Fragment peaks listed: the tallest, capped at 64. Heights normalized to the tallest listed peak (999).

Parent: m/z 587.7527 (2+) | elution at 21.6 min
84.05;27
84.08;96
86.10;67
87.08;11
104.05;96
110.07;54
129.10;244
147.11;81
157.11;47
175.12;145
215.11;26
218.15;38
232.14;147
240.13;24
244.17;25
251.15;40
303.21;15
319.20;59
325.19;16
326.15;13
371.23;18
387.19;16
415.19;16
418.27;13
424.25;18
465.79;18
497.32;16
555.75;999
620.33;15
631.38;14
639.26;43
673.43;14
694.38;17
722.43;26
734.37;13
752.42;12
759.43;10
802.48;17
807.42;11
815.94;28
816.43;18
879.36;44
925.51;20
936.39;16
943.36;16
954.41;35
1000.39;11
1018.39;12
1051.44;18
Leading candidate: RTYDM(+15.99)MEGR
P(correct): 70%
Not ruled out: RTYDMM(+15.99)EGR, 25%
These differ only in where the modification sits.
From protein: Nuclear receptor corepressor 2 (Ncor2, Q9WU42)
Taxon: Mus musculus
What each peak is (best match):
555.75 precursor-CH4SO²⁺
232.14 y2
175.12 y1
104.05 imm M
157.11 y1-H2O
879.36 b7-CH4SO
639.26 y5
954.41 y8-CH4SO
84.05 imm E-H2O
215.11 y2-NH3
943.36 b7
936.39 b8-CH4SO
1018.39 y8
1000.39 b8

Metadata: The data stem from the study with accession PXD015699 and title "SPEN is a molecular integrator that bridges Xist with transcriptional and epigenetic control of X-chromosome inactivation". The material is from Mus musculus. The sample: material: nuclear extract; extract: GFP-trap immunoprecipitate. The digestion used trypsin. Recorded with HCD fragmentation (instrument: Q Exactive HF-X).